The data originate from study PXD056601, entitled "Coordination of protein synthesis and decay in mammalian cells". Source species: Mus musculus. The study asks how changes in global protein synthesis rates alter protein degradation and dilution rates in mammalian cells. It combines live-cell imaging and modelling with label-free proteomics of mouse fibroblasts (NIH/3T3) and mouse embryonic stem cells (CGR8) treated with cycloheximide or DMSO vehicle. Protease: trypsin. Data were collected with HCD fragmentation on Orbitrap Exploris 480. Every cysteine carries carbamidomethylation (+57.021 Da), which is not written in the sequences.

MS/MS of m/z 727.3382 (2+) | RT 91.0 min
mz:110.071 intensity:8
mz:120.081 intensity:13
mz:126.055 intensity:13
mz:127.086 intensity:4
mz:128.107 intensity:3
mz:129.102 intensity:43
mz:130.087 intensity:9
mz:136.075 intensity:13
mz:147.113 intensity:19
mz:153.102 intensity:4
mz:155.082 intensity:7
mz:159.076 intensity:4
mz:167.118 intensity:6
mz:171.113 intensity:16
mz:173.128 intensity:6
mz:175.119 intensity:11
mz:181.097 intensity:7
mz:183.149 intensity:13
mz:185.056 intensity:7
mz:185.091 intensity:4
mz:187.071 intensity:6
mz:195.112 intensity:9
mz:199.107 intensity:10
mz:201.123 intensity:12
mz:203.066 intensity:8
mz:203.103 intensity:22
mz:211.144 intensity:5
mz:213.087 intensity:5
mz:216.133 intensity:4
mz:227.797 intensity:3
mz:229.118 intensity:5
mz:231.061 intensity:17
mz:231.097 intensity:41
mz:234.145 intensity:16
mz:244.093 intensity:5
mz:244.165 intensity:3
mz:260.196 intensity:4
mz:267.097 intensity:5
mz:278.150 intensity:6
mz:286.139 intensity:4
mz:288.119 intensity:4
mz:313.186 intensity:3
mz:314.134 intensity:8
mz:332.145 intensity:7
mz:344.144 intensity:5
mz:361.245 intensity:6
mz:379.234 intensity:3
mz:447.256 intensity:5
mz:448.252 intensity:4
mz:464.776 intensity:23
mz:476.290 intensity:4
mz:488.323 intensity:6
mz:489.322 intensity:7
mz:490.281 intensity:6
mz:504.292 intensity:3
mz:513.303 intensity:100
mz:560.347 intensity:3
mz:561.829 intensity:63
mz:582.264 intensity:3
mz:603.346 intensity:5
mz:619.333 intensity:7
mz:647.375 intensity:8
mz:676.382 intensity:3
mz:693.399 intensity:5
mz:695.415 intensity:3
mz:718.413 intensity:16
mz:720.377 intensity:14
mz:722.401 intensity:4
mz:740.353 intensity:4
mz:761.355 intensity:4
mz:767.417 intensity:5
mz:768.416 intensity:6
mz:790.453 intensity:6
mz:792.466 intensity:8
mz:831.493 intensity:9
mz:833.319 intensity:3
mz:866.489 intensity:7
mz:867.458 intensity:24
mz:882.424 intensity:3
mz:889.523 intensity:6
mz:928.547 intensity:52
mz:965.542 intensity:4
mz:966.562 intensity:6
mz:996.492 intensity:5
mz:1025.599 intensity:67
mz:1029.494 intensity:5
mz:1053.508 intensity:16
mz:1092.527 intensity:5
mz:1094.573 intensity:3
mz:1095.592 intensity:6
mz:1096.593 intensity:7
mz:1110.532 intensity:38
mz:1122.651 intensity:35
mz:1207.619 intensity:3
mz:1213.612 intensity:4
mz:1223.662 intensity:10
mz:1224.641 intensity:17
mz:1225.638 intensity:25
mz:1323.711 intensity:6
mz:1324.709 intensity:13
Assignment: DDLGGEFTEETIK (secure)
Precursor mass error: -0.1 ppm | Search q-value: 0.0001 | Protein match: Collagen alpha-1(V) chain (Col5a1, O88207) | Protein positions: 394-406
What each peak is: 147.113: y1 +K, 260.196: y2 +I, 361.245: y3 +T, 490.281: y4 +E, 619.333: y5 +E, 720.377: y6 +T, 867.458: y7 +F, 996.492: y8 +E, 1053.508: y9 +G, 1110.532: y10 +G, 231.061: b2 +DD, 344.144: b3 +L, 129.102: y1-H2O, 130.087: y1-NH3, 1092.527: y10-H2O, 203.066: a2, 120.081: imm. F
Probably co-isolated: TETPPPLASLNVSK (2+), giving 231.097: b2, 234.145: y2, 332.145: b3, 447.256: y4, 647.375: y6, 718.413: y7, 831.493: y8, 928.547: y9, 1025.599: y10, 1122.651: y11